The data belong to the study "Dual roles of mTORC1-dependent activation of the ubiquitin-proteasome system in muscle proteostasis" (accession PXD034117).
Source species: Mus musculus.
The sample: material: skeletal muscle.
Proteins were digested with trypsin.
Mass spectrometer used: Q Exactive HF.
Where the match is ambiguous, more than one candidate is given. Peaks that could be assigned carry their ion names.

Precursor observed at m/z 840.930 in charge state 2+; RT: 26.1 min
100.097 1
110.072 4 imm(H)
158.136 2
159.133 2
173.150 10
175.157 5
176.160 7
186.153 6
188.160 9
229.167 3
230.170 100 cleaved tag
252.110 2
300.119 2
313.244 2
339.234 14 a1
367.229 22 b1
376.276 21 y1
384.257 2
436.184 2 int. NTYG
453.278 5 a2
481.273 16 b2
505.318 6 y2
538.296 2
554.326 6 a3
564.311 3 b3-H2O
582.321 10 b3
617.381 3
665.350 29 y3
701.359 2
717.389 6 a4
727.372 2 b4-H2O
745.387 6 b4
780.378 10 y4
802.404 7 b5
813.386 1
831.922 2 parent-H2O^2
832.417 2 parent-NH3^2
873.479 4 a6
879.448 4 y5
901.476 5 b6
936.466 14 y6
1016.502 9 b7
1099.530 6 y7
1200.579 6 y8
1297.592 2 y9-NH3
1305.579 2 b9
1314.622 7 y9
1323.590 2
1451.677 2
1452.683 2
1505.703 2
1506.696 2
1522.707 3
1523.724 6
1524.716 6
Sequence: [TMT6plex]-HNTYGVDC[Carbamidomethyl]EK[TMT6plex] (firm, 99%)
Modified residues: a TMT 6/10/11-plex tag on the N-terminus, carbamidomethylation on C8 and a TMT 6/10/11-plex tag on K10 | Calculated mass: 1679.8343 Da | Cleavages seen: 9 of 9 | Stretches of unproven order: none